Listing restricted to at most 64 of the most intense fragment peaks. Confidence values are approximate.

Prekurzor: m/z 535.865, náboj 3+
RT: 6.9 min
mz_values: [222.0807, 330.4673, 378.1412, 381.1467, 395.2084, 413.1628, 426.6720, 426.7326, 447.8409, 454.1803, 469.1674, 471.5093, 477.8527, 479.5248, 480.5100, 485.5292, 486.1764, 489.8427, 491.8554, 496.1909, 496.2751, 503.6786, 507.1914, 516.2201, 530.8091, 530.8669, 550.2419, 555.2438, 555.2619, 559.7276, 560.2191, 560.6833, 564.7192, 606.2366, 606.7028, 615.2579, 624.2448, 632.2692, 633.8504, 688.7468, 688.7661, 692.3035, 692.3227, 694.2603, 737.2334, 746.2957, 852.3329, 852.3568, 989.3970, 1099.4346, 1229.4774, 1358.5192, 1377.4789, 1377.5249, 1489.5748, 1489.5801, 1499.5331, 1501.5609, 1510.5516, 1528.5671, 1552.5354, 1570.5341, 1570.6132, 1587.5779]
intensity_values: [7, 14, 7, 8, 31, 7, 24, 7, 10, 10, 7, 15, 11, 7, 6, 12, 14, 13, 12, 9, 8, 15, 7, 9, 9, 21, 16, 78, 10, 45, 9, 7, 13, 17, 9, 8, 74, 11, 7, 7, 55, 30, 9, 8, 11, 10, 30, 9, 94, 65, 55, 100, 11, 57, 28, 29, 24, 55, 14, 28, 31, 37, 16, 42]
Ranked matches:
- DNEEEHC[Carbamidomethyl]HC[Carbamidomethyl]YGR (0.99)
Calculated mass: 1604.5732 Da | Cleavages seen: 8 of 11 | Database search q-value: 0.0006 | Protein's organism: Arabidopsis thaliana | Measured neutral mass: 1604.573 Da | Order not fixed by the main ion series: D1-N2, Y10-R12
Assigned peaks:
  1358.5192 y10-H2O
  989.3970 y7
  555.2438 y4
  624.2448 y9++
  1229.4774 y9-H2O
  688.7661 y10++
  559.7276 y8++
  395.2084 y3
  852.3329 y6
  692.3035 y5
  426.6720 y6++

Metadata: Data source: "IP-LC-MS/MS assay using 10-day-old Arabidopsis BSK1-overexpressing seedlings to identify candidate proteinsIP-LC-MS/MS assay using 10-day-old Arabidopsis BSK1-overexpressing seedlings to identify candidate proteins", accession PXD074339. Taxon: Arabidopsis thaliana. The sample: material: seedlings; time: 10 days; extract: anti-GFP immunoprecipitation. enzyme=trypsin. These are CID spectra acquired on timsTOF Pro.